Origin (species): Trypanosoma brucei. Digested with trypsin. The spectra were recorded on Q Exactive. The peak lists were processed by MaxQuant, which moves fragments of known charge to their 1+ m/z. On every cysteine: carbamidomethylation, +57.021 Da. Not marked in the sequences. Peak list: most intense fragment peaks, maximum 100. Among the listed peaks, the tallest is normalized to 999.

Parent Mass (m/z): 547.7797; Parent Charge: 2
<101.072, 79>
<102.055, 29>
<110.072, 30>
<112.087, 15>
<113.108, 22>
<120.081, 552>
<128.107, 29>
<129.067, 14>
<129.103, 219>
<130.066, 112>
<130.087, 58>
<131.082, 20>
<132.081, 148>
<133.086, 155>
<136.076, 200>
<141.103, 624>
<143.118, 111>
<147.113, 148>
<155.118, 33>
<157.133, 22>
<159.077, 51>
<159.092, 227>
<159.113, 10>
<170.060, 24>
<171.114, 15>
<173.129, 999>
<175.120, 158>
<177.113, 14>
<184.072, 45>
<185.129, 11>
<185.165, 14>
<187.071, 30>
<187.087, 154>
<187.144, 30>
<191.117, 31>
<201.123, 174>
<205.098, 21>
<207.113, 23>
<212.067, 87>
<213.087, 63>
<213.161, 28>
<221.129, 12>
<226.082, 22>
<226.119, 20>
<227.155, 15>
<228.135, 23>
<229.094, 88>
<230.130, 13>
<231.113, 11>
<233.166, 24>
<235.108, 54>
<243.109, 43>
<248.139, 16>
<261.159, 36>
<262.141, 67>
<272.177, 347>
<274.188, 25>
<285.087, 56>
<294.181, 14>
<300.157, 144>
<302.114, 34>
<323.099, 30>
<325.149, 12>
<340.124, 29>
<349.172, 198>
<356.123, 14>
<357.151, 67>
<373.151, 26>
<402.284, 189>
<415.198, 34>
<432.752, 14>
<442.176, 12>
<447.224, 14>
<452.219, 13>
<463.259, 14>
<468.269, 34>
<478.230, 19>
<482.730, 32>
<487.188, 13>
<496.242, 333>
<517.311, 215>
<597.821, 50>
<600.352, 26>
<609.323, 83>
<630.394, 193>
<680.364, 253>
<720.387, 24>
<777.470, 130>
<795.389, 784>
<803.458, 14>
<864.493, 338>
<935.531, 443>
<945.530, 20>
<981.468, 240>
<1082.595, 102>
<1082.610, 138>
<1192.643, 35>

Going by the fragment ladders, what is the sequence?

Given a precursor m/z of 547.7797 and a charge of 2+, the neutral mass equals 1093.545 Da.

Reading the y ions from the C-terminus, with water plus a proton (19.018) as the start:
y1 147.113: +128.095 = K
y2 262.141: +115.028 = D
y3 349.172: +87.031 = S
y4 496.242: +147.070 = F
y5 609.323: +113.081 = L/I
y6 680.364: +71.041 = A
y7 795.389: +115.025 = D
y8 981.468: +186.079 = W
Remainder from the last y ion to MH+: 113.08 = L/I

Answer: the peptide is LWDAIFSDK, with calculated mass 1093.544 Da. The steps do not tell L from I, so the letters chosen there are not shown by the ladders.

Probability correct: 0.99
Explained peaks:
| m/z | ion |
|---|---|
| 120.081 | F immonium |
| 129.103 | y1-H2O |
| 130.087 | y1-NH3 |
| 147.113 | y1 |
| 159.092 | W immonium |
| 262.141 | y2 |
| 272.177 | a2 |
| 300.157 | internal DAI |
| 349.172 | y3 |
| 373.151 | internal WDA |
| 415.198 | b3 |
| 447.224 | internal DAIF |
| 478.230 | y4-H2O |
| 482.730 | y8-NH3++ |
| 496.242 | y4 |
| 609.323 | y5 |
| 680.364 | y6 |
| 795.389 | y7 |
| 981.468 | y8 |